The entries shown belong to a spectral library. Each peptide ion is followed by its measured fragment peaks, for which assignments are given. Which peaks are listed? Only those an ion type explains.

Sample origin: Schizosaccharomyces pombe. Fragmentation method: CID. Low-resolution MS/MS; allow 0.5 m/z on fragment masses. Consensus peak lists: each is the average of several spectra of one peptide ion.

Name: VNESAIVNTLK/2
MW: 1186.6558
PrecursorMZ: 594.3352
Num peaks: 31
197.1 5 b2-NH3
214.2 14 b2
326.1 7 b3-NH3
343.2 17 b3
361.3 9 y3
413.2 10 b4-NH3
430.1 9 b4
475.3 47 y4
476.3 6 y4 M+1
484.2 13 b5-NH3
501.3 24 b5
544.8 10 y10++
574.3 75 y5
575.3 15 y5 M+1
585.5 100 parent-H2O++
597.3 6 b6-NH3
614.3 18 b6
687.4 80 y6
688.5 11 y6 M+1
695.3 6 b7-H2O
696.3 18 b7-NH3
713.3 19 b7
758.5 41 y7
759.5 8 y7 M+1
827.3 9 b8
845.5 62 y8
846.5 9 y8 M+1
956.5 6 y9-H2O
974.5 64 y9
975.4 14 y9 M+1
1041.4 7 b10
Match confidence: 99%

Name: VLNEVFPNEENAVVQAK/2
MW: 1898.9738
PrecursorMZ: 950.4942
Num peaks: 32
346.3 3 y3
445.3 6 y4
456.3 3 b4
538.4 3 b5-NH3
544.4 3 y5
555.4 9 b5
556.5 2 b5 M+1
673.3 3 y12++
685.3 14 b6-NH3
686.3 3 b6-NH3 M+1
702.4 15 b6
703.3 3 b6 M+1
729.5 3 y7
844.4 3 y15++
858.5 4 y8
1101.6 3 y10
1180.6 2 y11-H2O
1181.6 3 y11-NH3
1198.5 100 y11
1199.5 31 y11 M+1
1327.7 2 y12-H2O
1345.6 71 y12
1346.6 24 y12 M+1
1356.6 2 b12
1438.6 4 b13-NH3
1444.7 5 y13
1445.7 2 y13 M+1
1455.6 7 b13
1456.7 3 b13 M+1
1537.7 3 b14-NH3
1554.7 6 b14
1682.7 3 b15
Match confidence: 99%